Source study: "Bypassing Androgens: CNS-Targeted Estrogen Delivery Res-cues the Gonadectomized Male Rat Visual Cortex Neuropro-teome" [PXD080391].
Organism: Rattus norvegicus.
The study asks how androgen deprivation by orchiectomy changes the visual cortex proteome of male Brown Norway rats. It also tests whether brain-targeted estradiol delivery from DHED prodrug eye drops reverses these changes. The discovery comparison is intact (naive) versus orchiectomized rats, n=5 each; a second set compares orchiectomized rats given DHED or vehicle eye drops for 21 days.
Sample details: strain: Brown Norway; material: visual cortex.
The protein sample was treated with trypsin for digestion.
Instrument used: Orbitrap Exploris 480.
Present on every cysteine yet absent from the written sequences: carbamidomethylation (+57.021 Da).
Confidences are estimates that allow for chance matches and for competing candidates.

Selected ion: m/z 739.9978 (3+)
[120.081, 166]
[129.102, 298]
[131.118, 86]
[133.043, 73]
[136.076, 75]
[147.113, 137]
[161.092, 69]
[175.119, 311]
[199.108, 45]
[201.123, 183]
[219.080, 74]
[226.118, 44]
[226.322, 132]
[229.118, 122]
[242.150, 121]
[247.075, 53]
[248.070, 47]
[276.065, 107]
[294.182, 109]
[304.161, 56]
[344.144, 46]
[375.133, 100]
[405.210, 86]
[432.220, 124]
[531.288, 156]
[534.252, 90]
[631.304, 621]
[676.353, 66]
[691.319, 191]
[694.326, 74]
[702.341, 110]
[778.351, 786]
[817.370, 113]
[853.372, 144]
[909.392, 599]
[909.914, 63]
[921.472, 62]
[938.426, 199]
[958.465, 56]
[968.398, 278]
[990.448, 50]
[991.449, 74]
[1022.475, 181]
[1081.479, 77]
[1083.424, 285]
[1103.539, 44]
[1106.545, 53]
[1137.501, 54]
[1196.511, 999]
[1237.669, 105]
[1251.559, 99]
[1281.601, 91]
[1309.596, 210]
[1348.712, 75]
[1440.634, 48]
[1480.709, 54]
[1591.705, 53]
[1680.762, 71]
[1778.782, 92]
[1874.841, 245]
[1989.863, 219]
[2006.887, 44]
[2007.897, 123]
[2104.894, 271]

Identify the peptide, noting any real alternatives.
* IDDGHRLCNDLMSCVQER [confident]

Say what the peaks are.
1196.511 (b10); 778.351 (y6); 909.392 (y7); 175.119 (y1); 2104.894 (y17); 1874.841 (y15); 1989.863 (y16); 1309.596 (b11); 691.319 (y5); 201.123 (a2); 1022.475 (y8); 531.288 (y4); 432.220 (y3); 229.118 (b2); 1281.601 (a11); 1081.479 (b9); 219.080 (internal-MS); 694.326 (b6); 133.043 (C(cam) immonium); 1680.762 (y13); 304.161 (y2); 1137.501 (y9); 1440.634 (b12); 248.070 (internal-SC); 344.144 (b3)
Another precursor seems to contribute: TSGDNDGQKKVQEEFDIDMDAPETER (4+), giving 405.210 (y3); 534.252 (y4); 631.304 (y5); 702.341 (y6); 817.370 (y7); 1778.782 (b16); 2006.887 (b18)